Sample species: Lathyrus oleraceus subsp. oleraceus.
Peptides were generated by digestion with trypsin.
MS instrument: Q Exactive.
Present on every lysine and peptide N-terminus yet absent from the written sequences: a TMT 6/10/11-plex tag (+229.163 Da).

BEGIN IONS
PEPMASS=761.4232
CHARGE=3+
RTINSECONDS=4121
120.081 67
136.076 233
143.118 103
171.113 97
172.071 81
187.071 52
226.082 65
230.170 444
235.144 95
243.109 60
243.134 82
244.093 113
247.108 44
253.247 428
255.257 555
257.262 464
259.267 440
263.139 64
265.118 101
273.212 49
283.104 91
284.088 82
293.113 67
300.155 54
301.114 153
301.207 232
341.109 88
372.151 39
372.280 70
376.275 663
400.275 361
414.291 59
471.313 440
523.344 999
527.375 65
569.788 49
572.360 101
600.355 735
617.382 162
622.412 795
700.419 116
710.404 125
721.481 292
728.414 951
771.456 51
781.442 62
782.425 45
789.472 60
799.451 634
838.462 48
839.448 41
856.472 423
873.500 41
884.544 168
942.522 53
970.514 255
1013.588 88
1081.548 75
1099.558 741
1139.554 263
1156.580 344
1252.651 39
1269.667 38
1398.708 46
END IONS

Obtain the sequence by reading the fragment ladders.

Neutral precursor mass: 2281.248 Da, from m/z 761.4232 at charge 3+.

y series, read from the C-terminus, beginning at water plus a proton (19.018):
y1 376.275: +357.257 = K(+229.16)
y2 523.344: +147.069 = F
y3 622.412: +99.068 = V
y4 721.481: +99.069 = V
y5 884.544: +163.063 = Y
y6 1013.588: +129.044 = E
Delta mass, final y ion to intact peptide (MH+): 1268.67 = an unassigned stretch

Start at 1.007 (a proton) and follow the b series from the N-terminus:
b1 301.207: +300.200 = A with the terminal +229.16
b2 400.275: +99.068 = V
b3 471.313: +71.038 = A
b4 600.355: +129.042 = E
b5 728.414: +128.059 = Q
b6 799.451: +71.037 = A
b7 856.472: +57.021 = G
b8 970.514: +114.042 = N
b9 1099.558: +129.044 = E
b10 1156.580: +57.022 = G
b11 1269.667: +113.087 = L/I
b12 1398.708: +129.041 = E

The matched peptide reads AVAEQAGNEGLEYVVFK and has a calculated mass of 2281.236 Da. These steps cannot tell L from I.

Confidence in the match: 0.99
Peaks accounted for:
120.08	immonium F
136.08	immonium Y
143.12	internal-VA-CO
171.11	internal-VA
172.07	internal-GN
187.07	internal-EG
226.08	internal-NE-H2O
230.17	whole tag
235.14	internal-YV-CO
243.11	internal-AGN
243.13	internal-LE
244.09	internal-NE
263.14	internal-YV
265.12	internal-EY-CO
273.21	a1
283.10	internal-GNE-H2O
293.11	internal-EY
300.16	internal-VAE
301.11	internal-GNE
301.21	b1
372.15	internal-AGNE
372.28	a2
376.28	y1
400.28	b2
471.31	b3
523.34	y2
572.36	a4
600.36	b4
622.41	y3
700.42	a5
710.40	b5-H2O
721.48	y4
728.41	b5
771.46	a6
781.44	b6-H2O
782.43	b6-NH3
799.45	b6
838.46	b7-H2O
839.45	b7-NH3
856.47	b7
884.54	y5
942.52	a8
970.51	b8
1013.59	y6
1081.55	b9-H2O
1099.56	b9
1139.55	b10-NH3
1156.58	b10
1269.67	b11
1398.71	b12